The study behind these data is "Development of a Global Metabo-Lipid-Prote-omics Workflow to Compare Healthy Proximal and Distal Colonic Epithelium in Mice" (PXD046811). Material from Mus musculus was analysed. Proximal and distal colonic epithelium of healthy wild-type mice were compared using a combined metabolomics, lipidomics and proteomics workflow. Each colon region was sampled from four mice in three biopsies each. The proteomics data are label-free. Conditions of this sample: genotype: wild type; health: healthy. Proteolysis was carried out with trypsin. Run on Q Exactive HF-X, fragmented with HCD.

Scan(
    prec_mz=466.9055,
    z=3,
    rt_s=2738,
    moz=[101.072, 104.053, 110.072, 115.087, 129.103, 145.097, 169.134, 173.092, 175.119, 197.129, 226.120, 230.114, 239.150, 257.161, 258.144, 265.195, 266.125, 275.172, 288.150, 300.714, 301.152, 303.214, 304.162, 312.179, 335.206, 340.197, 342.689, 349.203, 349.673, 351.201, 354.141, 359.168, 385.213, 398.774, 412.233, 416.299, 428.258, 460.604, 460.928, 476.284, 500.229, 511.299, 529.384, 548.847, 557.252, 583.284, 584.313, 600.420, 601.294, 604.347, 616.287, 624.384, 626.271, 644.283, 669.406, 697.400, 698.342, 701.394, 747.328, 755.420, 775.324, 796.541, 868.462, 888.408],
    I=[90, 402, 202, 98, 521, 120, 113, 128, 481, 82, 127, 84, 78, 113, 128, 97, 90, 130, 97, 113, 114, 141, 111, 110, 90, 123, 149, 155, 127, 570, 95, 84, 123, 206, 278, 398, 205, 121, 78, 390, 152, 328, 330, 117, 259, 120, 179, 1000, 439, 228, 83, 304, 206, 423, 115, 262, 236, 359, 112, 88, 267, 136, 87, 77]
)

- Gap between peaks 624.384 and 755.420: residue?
  The step is 131.036; methionine (M) has residue mass 131.040 and matches it.

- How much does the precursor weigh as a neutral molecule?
  The expression (m/z − 1.00728) × 3 evaluates to 1397.695 Da.

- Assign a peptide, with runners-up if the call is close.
  RMPDGSMLVHQK
ID confidence: 0.99

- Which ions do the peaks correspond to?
  imm Q 101.07
imm M 104.05
imm H 110.07
y1-H2O 129.10
y2-H2O 257.16
y2-NH3 258.14
y2 275.17
b2 288.15
y3 412.23
b4 500.23
y4 511.30
b5 557.25
a6 616.29
y5 624.38
b6-H2O 626.27
b6 644.28
a7 747.33
y6 755.42
b7 775.32
b8 888.41
Likely also present: ATQKGDPVAILKR (3+, m/z 466.28): b2 173.09, y1 175.12, b3 301.15, y2 303.21, y3 416.30, y4 529.38, y5 600.42, b6 601.29, y7 796.54